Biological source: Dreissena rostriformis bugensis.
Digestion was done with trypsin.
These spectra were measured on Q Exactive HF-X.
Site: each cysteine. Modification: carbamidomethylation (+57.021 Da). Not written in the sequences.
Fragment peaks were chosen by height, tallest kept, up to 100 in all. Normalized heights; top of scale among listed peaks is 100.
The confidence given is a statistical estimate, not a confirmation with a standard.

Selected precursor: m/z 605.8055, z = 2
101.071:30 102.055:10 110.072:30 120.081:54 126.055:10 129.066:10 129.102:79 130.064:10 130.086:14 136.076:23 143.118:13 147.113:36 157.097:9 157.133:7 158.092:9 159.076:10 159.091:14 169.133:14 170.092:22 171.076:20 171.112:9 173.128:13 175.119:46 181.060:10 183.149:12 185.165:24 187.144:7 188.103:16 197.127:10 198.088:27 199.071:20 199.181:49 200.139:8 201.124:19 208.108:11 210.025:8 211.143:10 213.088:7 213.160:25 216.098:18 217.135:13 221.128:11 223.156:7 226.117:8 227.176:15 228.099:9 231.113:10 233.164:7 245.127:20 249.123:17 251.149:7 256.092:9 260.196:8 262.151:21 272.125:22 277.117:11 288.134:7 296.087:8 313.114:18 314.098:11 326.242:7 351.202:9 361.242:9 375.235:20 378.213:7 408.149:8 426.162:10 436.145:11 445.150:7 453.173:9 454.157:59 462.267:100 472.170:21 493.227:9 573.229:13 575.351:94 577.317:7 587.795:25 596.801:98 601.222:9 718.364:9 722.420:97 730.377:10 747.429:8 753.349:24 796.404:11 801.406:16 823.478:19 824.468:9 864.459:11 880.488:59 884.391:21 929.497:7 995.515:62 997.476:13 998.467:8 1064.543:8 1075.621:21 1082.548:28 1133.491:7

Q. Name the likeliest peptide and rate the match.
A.
1. QSDGTFLSLSR: almost certain

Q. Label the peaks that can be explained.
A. 462.267 is y4 | 596.801 is precursor-18^2 | 722.420 is y6 | 575.351 is y5 | 995.515 is y9 | 880.488 is y8 | 120.081 is imm. F | 175.119 is y1 | 101.071 is a1 | 1082.548 is y10 | 198.088 is b2-18 | 472.170 is b5-17 | 262.151 is y2 | 199.071 is b2-17 | 245.127 is y2-17 | 375.235 is y3 | 201.124 is internal-LS | 313.114 is b3-18 | 216.098 is b2 | 249.123 is internal-TF | 188.103 is a2 | 173.128 is internal-LS-28 | 314.098 is b3-17 | 221.128 is internal-TF-28 | 231.113 is internal-TF-18 | 159.076 is internal-GT | 158.092 is y1-17 | 1064.543 is y10-18